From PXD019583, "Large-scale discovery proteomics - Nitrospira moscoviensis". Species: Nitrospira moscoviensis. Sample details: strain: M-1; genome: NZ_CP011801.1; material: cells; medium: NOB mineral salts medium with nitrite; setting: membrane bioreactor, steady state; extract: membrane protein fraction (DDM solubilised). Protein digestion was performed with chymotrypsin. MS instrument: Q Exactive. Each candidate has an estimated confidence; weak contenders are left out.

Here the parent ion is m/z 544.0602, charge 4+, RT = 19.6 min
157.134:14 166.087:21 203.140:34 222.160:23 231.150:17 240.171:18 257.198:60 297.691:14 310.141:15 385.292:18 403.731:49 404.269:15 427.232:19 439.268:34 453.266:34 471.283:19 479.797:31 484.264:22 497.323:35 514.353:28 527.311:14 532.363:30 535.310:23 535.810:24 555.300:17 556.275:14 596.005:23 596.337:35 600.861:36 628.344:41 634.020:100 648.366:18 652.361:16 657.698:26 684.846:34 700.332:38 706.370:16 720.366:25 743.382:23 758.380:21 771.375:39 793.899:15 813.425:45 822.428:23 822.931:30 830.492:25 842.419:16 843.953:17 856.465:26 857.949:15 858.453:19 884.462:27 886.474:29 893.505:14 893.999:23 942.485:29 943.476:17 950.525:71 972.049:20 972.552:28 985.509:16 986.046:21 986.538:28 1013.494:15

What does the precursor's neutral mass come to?
2172.212 Da [(m/z − 1.00728) × 4].

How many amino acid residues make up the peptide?
It has 20 residues.

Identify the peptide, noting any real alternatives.
KKKFPSNKELSEARAANAAL (near certain)

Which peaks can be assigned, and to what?
mz,ion
203.14,y2
240.17,b2-NH3
257.20,b2
385.29,b3
404.27,internal KKF
427.23,internal PSNK
471.28,b8-NH3^2
479.80,b8^2
514.35,b4-H2O
532.36,b4
535.31,b9-H2O^2
535.81,b9-NH3^2
556.28,internal PSNKE
596.01,b16^3
596.34,b16^3 M+1
600.86,b10^2
634.02,b17^3
657.70,b18^3
830.49,b7
886.47,y9
893.51,b16^2
894.00,b16^2 M+1
950.53,b17^2
986.05,b18^2

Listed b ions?
b2, b3, b4, b7, b8, b10, b16, b17 and b18.

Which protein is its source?
Putative Outer membrane protein, OmpA/MotB family (NITMOv2_0198, A0A0K2G6R5), residues 354 to 373.

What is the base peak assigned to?
The annotation at m/z 634.020 is b17^3, which stands for the first 17 residues (KKKFPSNKELSEARAAN), charge 3+.